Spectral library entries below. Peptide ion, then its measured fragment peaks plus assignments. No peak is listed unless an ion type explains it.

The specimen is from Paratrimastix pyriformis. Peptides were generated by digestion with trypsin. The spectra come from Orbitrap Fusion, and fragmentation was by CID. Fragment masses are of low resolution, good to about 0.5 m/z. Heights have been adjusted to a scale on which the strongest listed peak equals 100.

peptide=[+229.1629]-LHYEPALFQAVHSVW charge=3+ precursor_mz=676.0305
205.1 9 y1
386.8 7 b4^2
470.8 5 b6^2
480.3 3 b2
527.2 4 b7^2
575.1 10 b13^3
600.8 4 b8^2
602.1 24 b14-H2O^3
608.2 9 b14^3
628.1 9 y11^2
750.1 3 b11^2
772.4 6 b4
826.5 2 y7
862.1 4 b13^2
902.8 29 b14-H2O^2
911.7 100 b14^2
Probability: 0.99